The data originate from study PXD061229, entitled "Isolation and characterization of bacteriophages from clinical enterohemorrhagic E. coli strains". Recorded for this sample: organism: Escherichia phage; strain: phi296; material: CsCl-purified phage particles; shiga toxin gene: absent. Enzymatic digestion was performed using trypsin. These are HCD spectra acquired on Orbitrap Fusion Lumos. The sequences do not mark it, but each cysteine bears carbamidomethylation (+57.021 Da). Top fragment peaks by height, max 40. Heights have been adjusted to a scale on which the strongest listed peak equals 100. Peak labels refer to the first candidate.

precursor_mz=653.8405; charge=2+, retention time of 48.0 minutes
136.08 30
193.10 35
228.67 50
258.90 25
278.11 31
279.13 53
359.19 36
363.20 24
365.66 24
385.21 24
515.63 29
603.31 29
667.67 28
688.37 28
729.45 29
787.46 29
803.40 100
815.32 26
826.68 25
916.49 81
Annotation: y7 = 803.40 | y8 = 916.49 | a2 = 193.10 | b3 = 278.11 | immonium Y = 136.08 | y6 = 688.37
Sequences that fit:
* GYGLLDIANQSR | probable, 90%
Modified residues: none
Precursor mass error: -1.0 ppm
Matched intensity: 41%
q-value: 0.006
Observed mass: 1305.666 Da